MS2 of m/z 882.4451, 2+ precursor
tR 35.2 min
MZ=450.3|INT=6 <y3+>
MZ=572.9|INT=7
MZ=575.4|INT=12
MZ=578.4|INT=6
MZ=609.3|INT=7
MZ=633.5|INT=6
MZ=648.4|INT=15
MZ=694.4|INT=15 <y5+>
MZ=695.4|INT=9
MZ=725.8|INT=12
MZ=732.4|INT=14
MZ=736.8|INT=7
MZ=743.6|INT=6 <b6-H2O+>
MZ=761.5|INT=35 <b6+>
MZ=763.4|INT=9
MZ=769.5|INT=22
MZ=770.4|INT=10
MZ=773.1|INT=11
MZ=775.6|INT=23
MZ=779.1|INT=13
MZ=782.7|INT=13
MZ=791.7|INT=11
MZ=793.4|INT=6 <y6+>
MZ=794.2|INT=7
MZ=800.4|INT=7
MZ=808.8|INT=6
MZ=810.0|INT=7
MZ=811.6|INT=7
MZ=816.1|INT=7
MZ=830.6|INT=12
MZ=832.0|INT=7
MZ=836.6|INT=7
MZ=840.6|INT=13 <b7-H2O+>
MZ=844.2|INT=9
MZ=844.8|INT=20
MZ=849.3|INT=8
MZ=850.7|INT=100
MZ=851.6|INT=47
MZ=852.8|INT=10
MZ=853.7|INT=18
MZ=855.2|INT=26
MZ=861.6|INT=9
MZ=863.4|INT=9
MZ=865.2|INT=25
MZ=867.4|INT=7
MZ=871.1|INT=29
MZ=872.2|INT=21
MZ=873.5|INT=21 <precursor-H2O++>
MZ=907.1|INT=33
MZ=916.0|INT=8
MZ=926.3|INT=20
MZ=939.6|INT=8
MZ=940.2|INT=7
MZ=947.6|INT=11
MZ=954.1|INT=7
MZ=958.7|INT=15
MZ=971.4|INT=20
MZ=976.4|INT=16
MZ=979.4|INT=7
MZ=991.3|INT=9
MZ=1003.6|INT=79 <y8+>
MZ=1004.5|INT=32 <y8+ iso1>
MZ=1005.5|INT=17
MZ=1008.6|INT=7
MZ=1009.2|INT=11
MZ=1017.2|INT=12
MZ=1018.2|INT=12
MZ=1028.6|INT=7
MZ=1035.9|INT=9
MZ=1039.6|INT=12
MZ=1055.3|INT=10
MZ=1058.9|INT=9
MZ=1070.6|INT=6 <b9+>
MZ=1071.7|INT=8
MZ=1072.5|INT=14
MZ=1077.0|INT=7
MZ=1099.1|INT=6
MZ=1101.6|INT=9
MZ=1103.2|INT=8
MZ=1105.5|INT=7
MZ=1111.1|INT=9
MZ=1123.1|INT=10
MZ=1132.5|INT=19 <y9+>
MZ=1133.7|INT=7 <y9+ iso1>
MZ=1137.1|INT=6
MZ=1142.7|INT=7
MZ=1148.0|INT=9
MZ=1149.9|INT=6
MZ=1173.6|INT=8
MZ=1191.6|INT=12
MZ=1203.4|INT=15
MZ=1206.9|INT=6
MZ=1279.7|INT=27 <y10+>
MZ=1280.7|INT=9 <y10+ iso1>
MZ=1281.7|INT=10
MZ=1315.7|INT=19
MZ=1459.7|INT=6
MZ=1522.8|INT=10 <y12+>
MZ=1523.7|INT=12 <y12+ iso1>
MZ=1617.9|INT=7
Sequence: IKGWFEPLVEDM(ox)QR 99%
PTMs: oxidation on M12 | Formula: C80H122N20O23S | Precursor mass error: +2.5 ppm | Share of listed intensity explained: 22% | Cleavages seen: 7 of 13 | Residues whose order the peaks leave open: I1-K2, G3-W4, P7-L8, E10-D11, M12-R14

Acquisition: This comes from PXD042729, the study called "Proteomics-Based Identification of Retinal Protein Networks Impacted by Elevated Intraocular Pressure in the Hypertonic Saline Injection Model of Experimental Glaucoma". Sample origin: Rattus norvegicus. Sample conditions: strain: Brown Norway; material: retina; health: ocular hypertension; treatment: hypertonic saline episcleral vein injection; time: 3 weeks after ocular hypertension. The protease used was trypsin. Data were collected on LTQ Orbitrap Velos. Fragment tolerance: 0.5 m/z.